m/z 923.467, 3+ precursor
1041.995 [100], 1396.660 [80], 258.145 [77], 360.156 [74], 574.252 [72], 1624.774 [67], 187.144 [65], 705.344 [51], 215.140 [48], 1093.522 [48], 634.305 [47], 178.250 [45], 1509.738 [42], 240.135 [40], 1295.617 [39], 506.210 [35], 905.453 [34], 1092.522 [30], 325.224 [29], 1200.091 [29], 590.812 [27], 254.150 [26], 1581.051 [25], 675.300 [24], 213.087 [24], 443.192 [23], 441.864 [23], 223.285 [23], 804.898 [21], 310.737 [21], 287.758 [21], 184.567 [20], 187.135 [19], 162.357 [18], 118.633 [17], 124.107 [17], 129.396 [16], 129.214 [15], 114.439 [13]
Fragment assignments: 506.210 y4; 634.305 y5 +K; 705.344 y6 +A; 905.453 y8 +SI; 1295.617 y11 +AEW[Trp->Kynurenin]; 1396.660 y12 +T; 1509.738 y13 +I; 1624.774 y14 +D; 1041.995 y18++; 1092.522 y19++ +T; 258.145 b3 +VGT; 240.135 b3-H2O; 187.144 int(TL-CO); 213.087 int(PD); 215.140 int(TL); 360.156 int(PDF); 574.252 int(PDFVD)
Potential peptides:
* VGTLTLTPDFVDITAEW[Trp->Kynurenin]SIAKDEDK - 40%
Precursor neutral mass: 2767.379 Da

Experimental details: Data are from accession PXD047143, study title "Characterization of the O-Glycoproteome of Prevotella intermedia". The sample material stems from Prevotella intermedia ATCC 25611 = DSM 20706. Sample details: strain: ATCC 25611. Enzyme used for proteolysis: trypsin. Measured on Orbitrap Fusion Lumos.